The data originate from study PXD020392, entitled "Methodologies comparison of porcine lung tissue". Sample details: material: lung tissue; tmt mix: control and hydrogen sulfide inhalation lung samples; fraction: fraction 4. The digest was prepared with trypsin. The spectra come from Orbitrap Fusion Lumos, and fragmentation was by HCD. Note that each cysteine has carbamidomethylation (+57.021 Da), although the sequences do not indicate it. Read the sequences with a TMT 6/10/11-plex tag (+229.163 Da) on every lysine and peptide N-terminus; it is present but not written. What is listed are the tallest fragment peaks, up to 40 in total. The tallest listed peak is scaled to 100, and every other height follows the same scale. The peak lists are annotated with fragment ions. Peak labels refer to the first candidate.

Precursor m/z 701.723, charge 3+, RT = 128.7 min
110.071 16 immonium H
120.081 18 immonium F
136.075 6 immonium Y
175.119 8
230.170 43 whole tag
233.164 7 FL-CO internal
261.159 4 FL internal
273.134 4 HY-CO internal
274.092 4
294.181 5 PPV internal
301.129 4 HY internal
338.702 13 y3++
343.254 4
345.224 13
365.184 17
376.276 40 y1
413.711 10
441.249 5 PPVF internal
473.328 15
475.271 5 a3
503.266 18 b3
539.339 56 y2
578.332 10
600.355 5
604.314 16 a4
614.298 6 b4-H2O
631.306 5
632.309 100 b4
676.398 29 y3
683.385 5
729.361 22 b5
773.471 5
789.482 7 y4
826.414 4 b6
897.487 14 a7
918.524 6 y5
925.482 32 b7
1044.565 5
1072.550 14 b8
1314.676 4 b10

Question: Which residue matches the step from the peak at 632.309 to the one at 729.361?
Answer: The match is proline (P): gap 97.052, residue mass 97.053.

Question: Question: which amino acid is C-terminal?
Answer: Lysine, K.

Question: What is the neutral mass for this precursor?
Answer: 2102.147 Da, i.e. (m/z − 1.00728) × 3.

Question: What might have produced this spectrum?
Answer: GSEEPPVFLEIHYK 99%

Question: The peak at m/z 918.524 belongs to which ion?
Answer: Assignment for m/z 918.524: y5, i.e. the last 5 residues (EIHYK), charge 1+.

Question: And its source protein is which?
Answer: Cytosol aminopeptidase (LAP3, P28839), residues 254 to 267 (not unique: other genes encoding it, 6).

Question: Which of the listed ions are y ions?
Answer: y1, y2, y3, y4 and y5.

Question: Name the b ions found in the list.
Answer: b3, b4, b5, b6, b7, b8 and b10.